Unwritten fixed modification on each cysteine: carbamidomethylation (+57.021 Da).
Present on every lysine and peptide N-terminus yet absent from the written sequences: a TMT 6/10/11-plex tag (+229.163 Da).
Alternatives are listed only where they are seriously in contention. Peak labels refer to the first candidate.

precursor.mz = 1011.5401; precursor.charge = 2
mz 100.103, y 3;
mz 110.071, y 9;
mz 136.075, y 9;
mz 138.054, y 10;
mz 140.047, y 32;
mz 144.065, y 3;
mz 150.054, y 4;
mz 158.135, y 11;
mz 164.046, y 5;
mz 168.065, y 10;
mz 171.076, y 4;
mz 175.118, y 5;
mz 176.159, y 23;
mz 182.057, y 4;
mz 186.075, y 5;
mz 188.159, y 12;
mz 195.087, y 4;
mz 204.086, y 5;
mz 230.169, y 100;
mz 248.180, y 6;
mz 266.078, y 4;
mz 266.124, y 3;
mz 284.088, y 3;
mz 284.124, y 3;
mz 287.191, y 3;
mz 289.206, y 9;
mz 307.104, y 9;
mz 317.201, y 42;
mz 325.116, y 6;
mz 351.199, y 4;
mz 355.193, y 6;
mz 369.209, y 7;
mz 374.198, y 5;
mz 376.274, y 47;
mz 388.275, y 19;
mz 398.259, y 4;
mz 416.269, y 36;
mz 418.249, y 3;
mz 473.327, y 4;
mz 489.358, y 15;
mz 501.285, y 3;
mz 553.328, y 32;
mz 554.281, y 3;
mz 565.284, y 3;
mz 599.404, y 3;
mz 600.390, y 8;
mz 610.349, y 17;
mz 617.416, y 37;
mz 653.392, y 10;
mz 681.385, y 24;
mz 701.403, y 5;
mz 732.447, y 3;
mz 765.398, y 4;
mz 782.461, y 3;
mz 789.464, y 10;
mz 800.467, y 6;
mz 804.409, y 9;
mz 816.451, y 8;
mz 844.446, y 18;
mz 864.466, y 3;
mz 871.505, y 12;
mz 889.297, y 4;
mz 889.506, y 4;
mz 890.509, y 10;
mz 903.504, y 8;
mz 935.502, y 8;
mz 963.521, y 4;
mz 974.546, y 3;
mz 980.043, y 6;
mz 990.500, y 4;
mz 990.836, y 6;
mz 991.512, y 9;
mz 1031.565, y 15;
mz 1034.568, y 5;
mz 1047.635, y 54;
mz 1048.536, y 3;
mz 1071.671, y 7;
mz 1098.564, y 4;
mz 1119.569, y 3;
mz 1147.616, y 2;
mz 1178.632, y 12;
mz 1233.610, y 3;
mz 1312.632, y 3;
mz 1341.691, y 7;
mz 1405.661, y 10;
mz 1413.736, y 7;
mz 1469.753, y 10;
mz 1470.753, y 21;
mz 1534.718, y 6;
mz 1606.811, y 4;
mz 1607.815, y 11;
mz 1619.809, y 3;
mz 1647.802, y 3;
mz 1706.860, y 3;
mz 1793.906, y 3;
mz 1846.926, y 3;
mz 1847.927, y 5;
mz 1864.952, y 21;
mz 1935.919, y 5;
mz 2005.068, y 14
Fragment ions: y1+ +K (376.274), y2+ +L (489.358), y3+ +Q (617.416), y4+ +D (732.447), y5+ +G (789.464), y6+ +N (903.504), y7+ +A (974.546), y8+ +G (1031.565), y9+ +F (1178.632), y10+ +Y (1341.691), y12+ +GA (1469.753), y13+ +H (1606.811), b1+ +S (317.201), b2+ +V (416.269), b3+ +H (553.328), b4+ +G (610.349), b5+ +A (681.385), b6+ +Y (844.446), b7+ +F (991.512), b8+ +G (1048.536), b9+ +A (1119.569), b10+ +N (1233.610), b12+ +GD (1405.661), y3-H2O+ (599.404), y3-NH3+ (600.390), b2-H2O+ (398.259), a1+ (289.206), a2+ (388.275), a5+ (653.392), a6+ (816.451), a7+ (963.521), HG internal (195.087), HGA internal (266.124), imm(H) (110.071), imm(Y) (136.075), tag ion (230.169)
Suggested sequence: SVHGAYFGANGDQLK (confident, 99%)
Chemical formula: C85[13C]8H142N22[15N]2O26 | Mass error: -3.9 ppm | Share of listed intensity explained: 54% | Bonds covered: 14 of 14 | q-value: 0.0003 | Protein: Fascin (NEMVEDRAFT_v1g182068, A7RUD3) | Species: Nematostella vectensis | Neutral mass: 2021.066 Da

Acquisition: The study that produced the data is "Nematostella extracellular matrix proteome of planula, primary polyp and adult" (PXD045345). Species: Nematostella vectensis. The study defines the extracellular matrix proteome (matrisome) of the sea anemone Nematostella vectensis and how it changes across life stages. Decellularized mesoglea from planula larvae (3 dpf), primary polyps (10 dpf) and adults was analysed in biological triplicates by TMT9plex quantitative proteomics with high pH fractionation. Sample details: material: decellularized mesoglea (extracellular matrix). The protein sample was treated with trypsin for digestion. Instrument | Q Exactive.